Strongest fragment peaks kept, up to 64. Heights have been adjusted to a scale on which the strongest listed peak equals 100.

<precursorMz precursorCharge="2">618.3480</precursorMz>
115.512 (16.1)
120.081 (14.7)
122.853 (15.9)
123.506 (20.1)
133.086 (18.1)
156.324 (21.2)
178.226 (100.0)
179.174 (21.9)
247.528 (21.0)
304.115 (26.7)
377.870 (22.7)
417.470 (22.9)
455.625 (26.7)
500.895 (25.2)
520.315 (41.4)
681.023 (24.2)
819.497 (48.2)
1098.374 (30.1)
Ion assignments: 520.315 is y(4), 819.497 is y(7) +SVI, 304.115 is b(3) +TDS
Peptide candidates:
1. TDSISVIPLYK	probable
Precursor mass error: +0.4 ppm | Intensity explained: 22% | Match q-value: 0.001 | Protein's organism: Plasmodium berghei | Precursor neutral mass: 1234.681 Da

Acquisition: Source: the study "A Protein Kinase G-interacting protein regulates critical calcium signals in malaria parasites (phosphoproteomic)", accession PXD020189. The sample material stems from Plasmodium berghei ANKA. Protease used: trypsin. Spectra were acquired on Orbitrap Fusion Lumos.